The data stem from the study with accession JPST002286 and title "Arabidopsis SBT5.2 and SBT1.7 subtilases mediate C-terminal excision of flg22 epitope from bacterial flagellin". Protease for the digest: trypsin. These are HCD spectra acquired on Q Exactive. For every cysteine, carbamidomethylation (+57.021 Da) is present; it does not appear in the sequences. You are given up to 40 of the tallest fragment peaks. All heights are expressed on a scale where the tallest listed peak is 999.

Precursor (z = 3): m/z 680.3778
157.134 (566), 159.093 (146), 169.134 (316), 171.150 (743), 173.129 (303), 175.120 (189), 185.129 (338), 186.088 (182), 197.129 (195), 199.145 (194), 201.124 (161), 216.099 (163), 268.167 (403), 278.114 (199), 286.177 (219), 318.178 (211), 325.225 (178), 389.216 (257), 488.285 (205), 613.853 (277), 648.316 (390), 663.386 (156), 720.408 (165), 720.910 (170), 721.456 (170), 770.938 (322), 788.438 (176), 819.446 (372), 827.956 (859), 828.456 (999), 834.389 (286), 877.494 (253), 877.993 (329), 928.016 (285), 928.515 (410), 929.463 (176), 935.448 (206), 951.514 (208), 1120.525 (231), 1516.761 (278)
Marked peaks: 318.178 -> y(3) +NGK; 389.216 -> y(4) +A; 488.285 -> y(5) +V; 648.316 -> y(6) +C; 834.389 -> y(7) +W; 935.448 -> y(8) +T; 1120.525 -> y(10) +GQ; 1516.761 -> y(14); 199.145 -> b(2) +VV; 171.150 -> a(2); 325.225 -> internal PVK; 159.093 -> imm(W)
Best match: VVPVKPSLVGQTWCVANGK
Estimated confidence: 99%
Modifications: only the fixed ones
Elemental formula: C92H151N25O25S
Explained intensity: 28%
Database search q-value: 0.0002
Measured neutral mass: 2038.112 Da